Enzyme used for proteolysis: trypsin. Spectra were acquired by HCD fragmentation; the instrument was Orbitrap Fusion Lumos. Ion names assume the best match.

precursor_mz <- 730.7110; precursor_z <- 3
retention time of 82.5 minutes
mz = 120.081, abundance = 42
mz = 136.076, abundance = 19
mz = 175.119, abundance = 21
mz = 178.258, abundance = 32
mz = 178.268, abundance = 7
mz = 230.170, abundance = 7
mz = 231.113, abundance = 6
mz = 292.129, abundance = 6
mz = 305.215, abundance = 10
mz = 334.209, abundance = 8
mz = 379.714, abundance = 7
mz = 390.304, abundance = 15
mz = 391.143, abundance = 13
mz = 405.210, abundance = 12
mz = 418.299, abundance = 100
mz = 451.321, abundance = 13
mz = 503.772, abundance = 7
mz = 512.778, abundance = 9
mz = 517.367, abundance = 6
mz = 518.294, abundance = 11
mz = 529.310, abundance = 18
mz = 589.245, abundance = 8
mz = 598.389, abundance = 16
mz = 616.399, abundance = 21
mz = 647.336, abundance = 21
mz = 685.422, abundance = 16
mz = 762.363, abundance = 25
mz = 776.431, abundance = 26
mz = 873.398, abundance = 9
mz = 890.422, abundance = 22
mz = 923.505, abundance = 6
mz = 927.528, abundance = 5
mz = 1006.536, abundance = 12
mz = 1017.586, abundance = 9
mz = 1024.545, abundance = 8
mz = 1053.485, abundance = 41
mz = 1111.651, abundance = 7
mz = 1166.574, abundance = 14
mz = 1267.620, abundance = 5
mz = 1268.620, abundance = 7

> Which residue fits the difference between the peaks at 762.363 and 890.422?
The difference is 128.059, which corresponds to glutamine (Q), residue mass 128.059.

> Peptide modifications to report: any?
Yes (a TMTpro tag on the N-terminus and carbamidomethylation on C4).

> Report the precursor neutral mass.
It comes to 2189.111 Da, via (m/z − 1.00728) × 3.

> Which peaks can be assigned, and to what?
175.119 [y1], 405.210 [y3], 518.294 [y4], 647.336 [y5], 762.363 [y6], 890.422 [y7], 1053.485 [y8], 1166.574 [y9], 1267.620 [y10], 418.299 [b1], 616.399 [b3], 776.431 [b4], 923.505 [b5], 1024.545 [b6], 873.398 [y7-NH3], 598.389 [b3-H2O], 1006.536 [b6-H2O], 390.304 [a1], 292.129 [int(YQ)], 120.081 [immonium F], 136.076 [immonium Y], 305.215 [intact tag], 1268.620 [y10 iso1]

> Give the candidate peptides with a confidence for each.
[+304.2071]-IPTC[+57.0215]FTLYQDEITER
P(correct): 0.99

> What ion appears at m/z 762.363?
The ion y6 accounts for m/z 762.363: the last 6 residues (DEITER), charge 1+.